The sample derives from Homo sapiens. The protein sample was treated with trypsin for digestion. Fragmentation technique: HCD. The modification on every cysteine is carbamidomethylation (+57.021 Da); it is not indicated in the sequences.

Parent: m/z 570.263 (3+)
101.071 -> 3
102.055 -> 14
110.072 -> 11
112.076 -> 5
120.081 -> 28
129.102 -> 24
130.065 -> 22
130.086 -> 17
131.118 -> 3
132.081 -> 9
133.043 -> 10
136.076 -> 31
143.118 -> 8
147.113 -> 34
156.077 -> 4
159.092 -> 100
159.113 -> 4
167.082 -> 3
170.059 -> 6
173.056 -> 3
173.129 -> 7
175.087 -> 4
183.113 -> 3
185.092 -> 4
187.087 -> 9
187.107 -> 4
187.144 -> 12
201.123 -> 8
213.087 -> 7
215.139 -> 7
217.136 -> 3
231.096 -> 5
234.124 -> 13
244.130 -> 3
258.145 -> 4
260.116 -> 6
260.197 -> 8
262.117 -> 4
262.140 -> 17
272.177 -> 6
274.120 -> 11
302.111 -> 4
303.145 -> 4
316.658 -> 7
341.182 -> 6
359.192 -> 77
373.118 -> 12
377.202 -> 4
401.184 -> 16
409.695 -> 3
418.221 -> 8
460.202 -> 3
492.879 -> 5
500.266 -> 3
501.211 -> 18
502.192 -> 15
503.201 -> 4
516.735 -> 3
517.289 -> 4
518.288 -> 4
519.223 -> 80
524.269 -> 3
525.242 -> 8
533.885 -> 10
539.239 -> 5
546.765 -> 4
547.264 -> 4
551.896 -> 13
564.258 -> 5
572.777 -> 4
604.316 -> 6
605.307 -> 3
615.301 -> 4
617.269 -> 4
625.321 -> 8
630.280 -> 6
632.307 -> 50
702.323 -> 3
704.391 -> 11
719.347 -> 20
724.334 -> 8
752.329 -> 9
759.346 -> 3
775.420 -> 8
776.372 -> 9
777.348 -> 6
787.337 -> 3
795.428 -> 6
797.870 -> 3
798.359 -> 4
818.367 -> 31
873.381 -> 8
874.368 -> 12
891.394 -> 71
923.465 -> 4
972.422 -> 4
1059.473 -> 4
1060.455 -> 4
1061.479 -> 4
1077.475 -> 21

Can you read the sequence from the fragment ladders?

The neutral mass is 1707.767 Da for the 3+ precursor at m/z 570.263.

y series, read from the C-terminus, starting from water plus a proton (19.018):
y1 147.113: +128.095 = K
y2 262.140: +115.027 = D
y3 359.192: +97.052 = P
y4 519.223: +160.031 = C(+57.02)
y5 632.307: +113.084 = L/I
From the final y ion to the full peptide (MH+): 1076.47 = a gap that this step does not resolve

Stepping through the b ions from the N-terminus, beginning from a proton (1.007):
b2 262.117: +261.110 = a mass that would fit F + N
b3 418.221: +156.104 = R
b4 517.289: +99.068 = V
b5 604.316: +87.027 = S
b6 719.347: +115.031 = D
b7 776.372: +57.025 = G
b8 891.394: +115.022 = D
b9 1077.475: +186.081 = W

What the steps support is <gap 261.110>RVSDGDWLCPDK; they leave the rest open. Each L may be isoleucine.

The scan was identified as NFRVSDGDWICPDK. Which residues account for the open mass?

NF weighs 261.111, for the gap of 261.110.
Calculated mass 1707.768 Da; observed 1707.767 Da.

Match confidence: confident, 99%
Fragment annotation: 147.113: y1 | 262.140: y2 | 359.192: y3 | 519.223: y4 | 260.116: y4(2+) | 632.307: y5 | 316.658: y5(2+) | 409.695: y6(2+) | 797.870: y13(2+) | 262.117: b2 | 418.221: b3 | 517.289: b4 | 604.316: b5 | 719.347: b6 | 776.372: b7 | 891.394: b8 | 1077.475: b9 | 539.239: b9(2+) | 129.102: y1-18 | 130.086: y1-17 | 244.130: y2-18 | 341.182: y3-18 | 501.211: y4-18 | 502.192: y4-17 | 401.184: y6-17(2+) | 972.422: y8-18 | 500.266: b4-17 | 702.323: b6-17 | 759.346: b7-17 | 873.381: b8-18 | 874.368: b8-17 | 1059.473: b9-18 | 1060.455: b9-17 | 234.124: a2 | 564.258: prec-18(3+) | 159.113: int. VS-28 | 173.056: int. DG | 185.092: int. PD-28 | 187.107: int. VS | 213.087: int. PD | 274.120: int. IC | 302.111: int. DW | 373.118: int. CPD | 460.202: int. WIC | 120.081: imm(F) | 133.043: imm(C(cam)) | 159.092: imm(W)